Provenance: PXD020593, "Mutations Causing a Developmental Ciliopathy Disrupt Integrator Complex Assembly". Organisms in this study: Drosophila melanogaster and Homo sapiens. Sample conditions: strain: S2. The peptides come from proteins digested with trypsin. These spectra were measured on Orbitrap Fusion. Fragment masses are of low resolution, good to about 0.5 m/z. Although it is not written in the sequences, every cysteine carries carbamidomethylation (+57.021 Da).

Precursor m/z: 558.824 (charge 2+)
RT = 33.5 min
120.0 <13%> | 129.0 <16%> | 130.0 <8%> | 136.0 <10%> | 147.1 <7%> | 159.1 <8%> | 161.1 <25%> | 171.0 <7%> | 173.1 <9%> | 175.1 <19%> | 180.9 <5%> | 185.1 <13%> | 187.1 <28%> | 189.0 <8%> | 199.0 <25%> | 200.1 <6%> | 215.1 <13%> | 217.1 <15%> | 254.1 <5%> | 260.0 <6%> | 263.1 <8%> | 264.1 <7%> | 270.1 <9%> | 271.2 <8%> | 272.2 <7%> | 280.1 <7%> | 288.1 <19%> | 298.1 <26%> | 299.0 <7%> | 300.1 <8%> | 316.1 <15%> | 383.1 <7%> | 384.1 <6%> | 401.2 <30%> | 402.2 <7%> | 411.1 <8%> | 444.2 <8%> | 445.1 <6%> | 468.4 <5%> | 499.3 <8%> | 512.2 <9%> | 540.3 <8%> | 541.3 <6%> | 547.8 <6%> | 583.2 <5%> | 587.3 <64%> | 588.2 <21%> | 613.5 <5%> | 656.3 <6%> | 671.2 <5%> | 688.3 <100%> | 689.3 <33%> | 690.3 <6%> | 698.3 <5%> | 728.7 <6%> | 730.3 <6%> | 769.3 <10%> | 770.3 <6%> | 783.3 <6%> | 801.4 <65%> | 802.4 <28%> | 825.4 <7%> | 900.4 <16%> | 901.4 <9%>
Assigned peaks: 175.1 = y1 | 288.1 = y2 | 401.2 = y3 | 587.3 = y4 | 688.3 = y5 | 801.4 = y6 | 900.4 = y7 | 217.1 = b2 | 316.1 = b3 | 270.1 = y2-H2O | 383.1 = y3-H2O | 199.0 = b2-H2O | 298.1 = b3-H2O | 411.1 = b4-H2O | 512.2 = b5-H2O | 698.3 = b6-H2O | 189.0 = a2 | 159.1 = W immonium | 402.2 = y3 M+1 | 588.2 = y4 M+1 | 689.3 = y5 M+1 | 802.4 = y6 M+1 | 901.4 = y7 M+1
Match: ESVLTWLLR [99%]
Formula: C52H85N13O14
Calculated monoisotopic mass: 1115.6339 Da
Share of listed intensity explained: 61%
Backbone bonds with an ion: 7 of 8
Protein match: Kinesin-like protein (neb, Q7JMZ1)
Neutral mass: 1115.633 Da
Stretches of unproven order: E1-S2